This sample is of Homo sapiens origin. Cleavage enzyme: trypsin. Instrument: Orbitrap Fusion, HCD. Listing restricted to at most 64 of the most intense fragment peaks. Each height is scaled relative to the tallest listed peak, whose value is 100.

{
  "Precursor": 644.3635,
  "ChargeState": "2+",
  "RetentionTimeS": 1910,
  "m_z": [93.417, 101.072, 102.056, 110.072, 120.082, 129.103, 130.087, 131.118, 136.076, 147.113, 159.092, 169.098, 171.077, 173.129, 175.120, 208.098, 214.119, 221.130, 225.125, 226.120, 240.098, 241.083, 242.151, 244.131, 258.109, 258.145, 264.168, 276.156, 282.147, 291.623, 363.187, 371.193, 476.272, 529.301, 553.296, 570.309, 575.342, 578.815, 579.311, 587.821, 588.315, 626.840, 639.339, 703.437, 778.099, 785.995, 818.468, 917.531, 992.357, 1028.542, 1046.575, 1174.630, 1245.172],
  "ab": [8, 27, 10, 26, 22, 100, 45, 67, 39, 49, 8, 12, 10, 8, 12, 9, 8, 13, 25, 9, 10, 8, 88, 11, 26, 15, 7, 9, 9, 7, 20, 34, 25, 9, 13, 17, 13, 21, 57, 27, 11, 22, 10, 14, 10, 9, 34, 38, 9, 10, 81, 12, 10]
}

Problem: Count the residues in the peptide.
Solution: 11 amino acid residues.

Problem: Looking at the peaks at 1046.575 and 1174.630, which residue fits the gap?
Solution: The distance between the peaks is 128.055, which fits the residue mass of glutamine (Q), 128.059.

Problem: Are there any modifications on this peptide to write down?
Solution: Modifications to report: none.

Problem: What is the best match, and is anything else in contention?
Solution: LQEELAKLSEK
Assignment confidence: very high

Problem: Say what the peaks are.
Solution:
101.072	imm. Q
102.056	imm. E
129.103	y1-H2O
130.087	y1-NH3
147.113	y1
225.125	b2-NH3
240.098	internal QE-H2O
242.151	b2
258.109	internal QE
258.145	y2-H2O
276.156	y2
363.187	y3
371.193	b3
476.272	y4
578.815	y10-H2O++
579.311	y10-NH3++
587.821	y10++
917.531	y8
1046.575	y9
1174.630	y10

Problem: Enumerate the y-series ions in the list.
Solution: y1, y2, y3, y4, y8, y9 and y10.

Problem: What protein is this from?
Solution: GRIP1-associated protein 1 (GRIPAP1, Q4V328), residues 224 to 234.